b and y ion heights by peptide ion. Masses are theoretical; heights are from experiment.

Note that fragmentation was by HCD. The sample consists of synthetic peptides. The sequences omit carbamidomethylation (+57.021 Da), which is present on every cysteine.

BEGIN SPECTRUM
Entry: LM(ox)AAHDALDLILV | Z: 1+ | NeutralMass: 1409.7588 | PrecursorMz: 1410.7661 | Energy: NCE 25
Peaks
#1 540.26;80 (b5)
#2 655.29;94 (b6)
#3 726.32;104 (b7)
#4 839.41;179 (b8)
#5 954.43;332 (b9)
#6 1008.57;74 (y9)
#7 1067.52;462 (b10)
#8 1180.60;999 (b11)
#9 1293.69;501 (b12)
END SPECTRUM

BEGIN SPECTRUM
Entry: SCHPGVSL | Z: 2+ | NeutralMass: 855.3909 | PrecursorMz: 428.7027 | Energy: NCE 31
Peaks
#1 110.07;563 (immonium H)
#2 132.10;894 (y1)
#3 219.13;999 (y2)
#4 248.07;70 (b2)
#5 363.16;79 (b7++)
#6 385.13;723 (b3)
#7 472.28;231 (y5)
#8 482.18;43 (b4)
#9 539.20;263 (b5)
#10 609.34;27 (y6)
#11 638.27;666 (b6)
#12 725.30;292 (b7)
#13 769.37;45 (y7)
END SPECTRUM

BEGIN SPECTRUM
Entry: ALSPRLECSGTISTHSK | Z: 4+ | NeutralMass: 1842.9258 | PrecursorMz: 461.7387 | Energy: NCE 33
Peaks
#1 147.11;238 (y1)
#2 185.13;350 (b2)
#3 234.14;213 (y2)
#4 272.16;32 (b3)
#5 280.15;24 (y5++)
#6 336.69;88 (y6++)
#7 371.20;239 (y3)
#8 387.21;21 (y7++)
#9 472.25;177 (y4)
#10 536.27;30 (b10++)
#11 559.28;999 (y5)
#12 672.37;387 (y6)
#13 773.42;188 (y7)
#14 786.89;102 (y14++)
#15 830.41;232 (y15++)
#16 830.44;232 (y8)
#17 917.47;100 (y9)
END SPECTRUM

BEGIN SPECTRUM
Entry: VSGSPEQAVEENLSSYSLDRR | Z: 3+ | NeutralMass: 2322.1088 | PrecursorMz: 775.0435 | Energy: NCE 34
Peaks
#1 166.11;45 (y2++)
#2 175.12;314 (y1)
#3 187.11;225 (b2)
#4 244.13;124 (b3)
#5 331.16;42 (b4)
#6 331.22;269 (y2)
#7 670.33;93 (y11++)
#8 734.85;215 (y12++)
#9 784.39;306 (y13++)
#10 819.91;382 (y14++)
#11 883.94;390 (y15++)
#12 948.46;288 (y16++)
#13 996.98;999 (y17++)
#14 1040.50;153 (y18++)
#15 1069.01;319 (y19++)
#16 1112.53;381 (y20++)
#17 1113.51;82 (b11)
END SPECTRUM

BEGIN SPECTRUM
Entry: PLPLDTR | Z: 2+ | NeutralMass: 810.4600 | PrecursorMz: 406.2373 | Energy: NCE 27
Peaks
#1 175.12;20 (y1)
#2 211.14;206 (b2)
#3 276.17;357 (y2)
#4 301.17;343 (y5++)
#5 308.20;5 (b3)
#6 357.71;16 (y6++)
#7 391.19;54 (y3)
#8 504.28;60 (y4)
#9 536.31;6 (b5)
#10 601.33;999 (y5)
#11 714.41;51 (y6)
END SPECTRUM

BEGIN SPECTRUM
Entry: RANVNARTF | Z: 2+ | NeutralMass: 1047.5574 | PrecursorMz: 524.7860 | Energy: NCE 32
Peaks
#1 166.09;353 (y1)
#2 228.15;74 (b2)
#3 267.13;514 (y2)
#4 278.15;49 (b5++)
#5 313.67;44 (b6++)
#6 342.19;199 (b3)
#7 391.72;999 (b7++)
#8 423.24;58 (y3)
#9 441.26;259 (b4)
#10 442.25;312 (b8++)
#11 494.27;228 (y4)
#12 555.30;548 (b5)
#13 608.32;225 (y5)
#14 626.34;397 (b6)
#15 707.38;160 (y6)
#16 821.43;396 (y7)
#17 892.46;617 (y8)
END SPECTRUM